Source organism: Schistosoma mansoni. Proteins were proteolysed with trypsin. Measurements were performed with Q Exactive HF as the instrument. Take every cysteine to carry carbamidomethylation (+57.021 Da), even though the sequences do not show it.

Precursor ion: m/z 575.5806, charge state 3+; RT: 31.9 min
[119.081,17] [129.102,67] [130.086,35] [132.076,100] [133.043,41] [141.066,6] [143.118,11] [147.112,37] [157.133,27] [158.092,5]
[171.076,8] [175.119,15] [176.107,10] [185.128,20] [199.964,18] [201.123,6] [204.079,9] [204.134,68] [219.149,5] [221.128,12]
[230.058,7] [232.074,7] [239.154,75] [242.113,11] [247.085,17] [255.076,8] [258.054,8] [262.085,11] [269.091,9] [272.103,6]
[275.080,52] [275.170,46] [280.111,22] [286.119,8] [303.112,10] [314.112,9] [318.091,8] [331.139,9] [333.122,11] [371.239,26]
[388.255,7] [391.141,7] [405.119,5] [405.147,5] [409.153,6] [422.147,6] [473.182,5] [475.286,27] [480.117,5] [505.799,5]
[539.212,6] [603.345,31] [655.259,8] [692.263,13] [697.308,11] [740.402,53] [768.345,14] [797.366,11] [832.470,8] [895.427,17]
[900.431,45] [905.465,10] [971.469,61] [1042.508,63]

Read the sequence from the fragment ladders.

The precursor m/z of 575.5806 at charge 3+ translates to a neutral mass of 1723.720 Da.

y series, read from the C-terminus, beginning at water plus a proton (19.018):
y1 147.112: +128.094 = K
y2 204.134: +57.022 = G
y3 275.170: +71.036 = A
y4 388.255: +113.085 = L/I
y5 475.286: +87.031 = S
y6 603.345: +128.059 = Q
y7 740.402: +137.057 = H
y8 900.431: +160.029 = C(+57.02)
y9 971.469: +71.038 = A
y10 1042.508: +71.039 = A
Mass difference, last y ion to MH+: 682.22 = a gap (residues unknown)

Take a proton (1.007) as the start and read the b series from the N-terminus:
b2 275.080: +274.073 = a gap that could be C(+57.02) + N
b3 422.147: +147.067 = F

Given the precursor mass, the b ion at 422.147 and the y ion at 1042.508 break bonds that are 261.08 apart: a gap that could be C(+57.02) + T, or M(+15.99) + N

From these steps alone: <gap 274.073>F<gap 261.08>AACHQSLAGK. L is written for L/I.

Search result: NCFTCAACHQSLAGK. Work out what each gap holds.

274.073 = NC[Carbamidomethyl] (calculated 274.074)
261.08 = TC[Carbamidomethyl] (calculated 261.078)
Calculated mass 1723.723 Da; observed 1723.720 Da.

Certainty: 0.99
Peak identities: y1 (147.112); y2 (204.134); y3 (275.170); y4 (388.255); y5 (475.286); y6 (603.345); y7 (740.402); y8 (900.431); y9 (971.469); y10 (1042.508); b2 (275.080); b3 (422.147); y1-H2O (129.102); y1-NH3 (130.086); b2-NH3 (258.054); b3-NH3 (405.119); a2 (247.085); internal LA-CO (157.133); internal LA (185.128); internal SL (201.123); internal CA-CO (204.079); internal CA (232.074); internal TC (262.085); internal CAA (303.112); internal TCA (333.122); internal CFT-H2O (391.141); internal CFT (409.153); C(cam) immonium (133.043)